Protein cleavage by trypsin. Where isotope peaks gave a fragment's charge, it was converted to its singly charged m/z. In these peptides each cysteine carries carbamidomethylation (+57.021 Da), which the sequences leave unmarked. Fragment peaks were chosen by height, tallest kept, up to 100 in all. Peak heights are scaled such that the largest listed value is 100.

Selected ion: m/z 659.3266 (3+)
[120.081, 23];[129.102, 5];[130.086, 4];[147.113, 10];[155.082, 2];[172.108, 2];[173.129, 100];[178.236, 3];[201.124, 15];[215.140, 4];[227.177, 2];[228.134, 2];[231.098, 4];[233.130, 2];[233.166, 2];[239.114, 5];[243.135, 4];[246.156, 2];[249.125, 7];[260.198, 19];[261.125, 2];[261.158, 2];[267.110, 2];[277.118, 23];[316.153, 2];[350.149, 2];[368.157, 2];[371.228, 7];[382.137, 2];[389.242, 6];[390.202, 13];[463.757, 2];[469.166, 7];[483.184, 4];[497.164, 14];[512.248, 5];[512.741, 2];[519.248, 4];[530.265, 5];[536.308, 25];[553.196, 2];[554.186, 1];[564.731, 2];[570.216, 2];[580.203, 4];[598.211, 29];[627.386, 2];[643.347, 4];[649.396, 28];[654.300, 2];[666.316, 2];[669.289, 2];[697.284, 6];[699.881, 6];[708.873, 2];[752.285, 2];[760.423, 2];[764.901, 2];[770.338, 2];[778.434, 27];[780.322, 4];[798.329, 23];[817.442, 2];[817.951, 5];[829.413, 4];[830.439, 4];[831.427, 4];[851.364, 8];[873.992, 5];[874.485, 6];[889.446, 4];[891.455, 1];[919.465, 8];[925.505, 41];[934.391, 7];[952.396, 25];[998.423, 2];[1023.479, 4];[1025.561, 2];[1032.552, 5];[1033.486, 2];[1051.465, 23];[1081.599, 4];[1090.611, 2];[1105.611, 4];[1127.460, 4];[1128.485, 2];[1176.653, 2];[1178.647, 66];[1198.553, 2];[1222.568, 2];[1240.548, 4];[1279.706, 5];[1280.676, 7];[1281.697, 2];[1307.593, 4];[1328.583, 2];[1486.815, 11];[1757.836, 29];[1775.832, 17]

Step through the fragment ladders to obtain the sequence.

The neutral mass of the precursor (m/z 659.3266, 3+) is 1974.958 Da.

y fragments, read from the C-terminus, starting with one water and one proton (19.018):
y1 147.113: +128.095 = K
y2 260.198: +113.085 = L/I
y3 389.242: +129.044 = E
y4 536.308: +147.066 = F
y5 649.396: +113.088 = L/I
y6 778.434: +129.038 = E
y7 925.505: +147.071 = F
y 1081.599: +156.094 = a gap, perhaps R, or G + V
y 1178.647: +97.048 = P
y 1279.706: +101.059 = T
How far from the last y ion to MH+? 696.26 = a stretch that the mass alone does not identify

With a proton (1.007) as the starting point, the b ladder from the N-terminus reads:
b2 201.124: +200.117 = a gap, perhaps L/I + S, or T + V
b3 316.153: +115.029 = D
b 697.284: +381.131 = a stretch that the mass alone does not identify
b 798.329: +101.045 = T
b 952.396: +154.067 = a gap, perhaps G + P
b 1051.465: +99.069 = V
b 1198.553: +147.088 = F

From b 952.396, y 1081.599 and the neutral mass: 57.02 = G

These singly charged ions give only part of the sequence: <gap 200.117>D<gap 381.131>TPGVFELFELK. I and L are not distinguished.

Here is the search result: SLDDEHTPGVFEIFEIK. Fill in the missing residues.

200.117 Da is SL, whose residues add up to 200.116.
381.131 Da is DEH, whose residues add up to 381.128.
Peptide mass: 1974.957 Da (calculated).

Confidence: 99%
Fragment matches: a2 173.129; y10 1178.647; y7 925.505; y15-H2O 1757.836; y5 649.396; y6 778.434; y4 536.308; b9 952.396; immonium F 120.081; b7 798.329; internal FE 277.118; b10 1051.465; y2 260.198; y15 1775.832; b2 201.124; internal DDEH 497.164; internal FEI 390.202; y1 147.113; y3-H2O 371.228; internal FE-CO 249.125; b9-H2O 934.391; b6 697.284; y3 389.242; y12-H2O^2 699.881; internal HT 239.114; y11 1279.706; y1-H2O 129.102; internal PGVFE 530.265; internal EIFE 519.248; b7-H2O 780.322; internal PGVFEI 643.347; y9 1081.599; internal EI-CO 215.140; y1-NH3 130.086; a10 1023.479; internal EI 243.135; internal DEHT 483.184; internal EH 267.110; internal EHT 368.157; y12^2 708.873; internal IF 261.158; internal PG 155.082; y6-H2O 760.423; a6 669.289; internal DEH 382.137; y13-NH3^2 764.901; b3 316.153; a7 770.338; b11 1198.553; internal IF-CO 233.166; internal EHT-H2O 350.149